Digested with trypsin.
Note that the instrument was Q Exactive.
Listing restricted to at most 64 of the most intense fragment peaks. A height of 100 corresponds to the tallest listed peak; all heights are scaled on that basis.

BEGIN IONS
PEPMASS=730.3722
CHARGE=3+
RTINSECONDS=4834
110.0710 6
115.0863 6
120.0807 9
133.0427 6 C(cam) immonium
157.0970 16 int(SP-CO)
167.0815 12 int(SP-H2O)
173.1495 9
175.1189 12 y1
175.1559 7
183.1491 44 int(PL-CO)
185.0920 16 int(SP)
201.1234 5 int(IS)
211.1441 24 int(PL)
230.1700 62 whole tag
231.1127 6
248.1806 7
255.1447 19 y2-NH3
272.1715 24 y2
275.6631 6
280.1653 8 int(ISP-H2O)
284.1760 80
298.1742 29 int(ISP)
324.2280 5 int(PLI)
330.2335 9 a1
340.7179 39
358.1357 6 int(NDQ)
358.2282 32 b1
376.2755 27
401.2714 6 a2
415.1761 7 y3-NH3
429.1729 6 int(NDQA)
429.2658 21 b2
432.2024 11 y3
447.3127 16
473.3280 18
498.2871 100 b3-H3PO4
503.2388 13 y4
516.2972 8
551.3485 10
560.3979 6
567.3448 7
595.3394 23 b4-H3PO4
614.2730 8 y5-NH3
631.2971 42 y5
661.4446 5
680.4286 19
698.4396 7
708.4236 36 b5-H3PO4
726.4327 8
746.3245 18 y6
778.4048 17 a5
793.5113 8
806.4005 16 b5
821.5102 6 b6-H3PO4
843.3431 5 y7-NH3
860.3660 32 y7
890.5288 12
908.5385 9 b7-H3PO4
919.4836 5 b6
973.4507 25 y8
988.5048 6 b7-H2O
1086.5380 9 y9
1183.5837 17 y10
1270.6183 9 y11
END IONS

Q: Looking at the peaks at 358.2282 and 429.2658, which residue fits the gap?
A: The gap amounts to 71.0376; the matching residue is alanine (A) at residue mass 71.0371.

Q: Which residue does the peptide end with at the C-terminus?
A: R = arginine.

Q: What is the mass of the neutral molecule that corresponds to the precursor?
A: 2188.095 Da, i.e. (m/z − 1.00728) × 3.

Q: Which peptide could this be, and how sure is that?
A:
- [TMT6plex]-QAS[Phospho]PLISPLLNDQAC[Carbamidomethyl]PR	99%

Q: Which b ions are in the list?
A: b1, b2, b5 and b6.

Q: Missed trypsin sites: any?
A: There are none.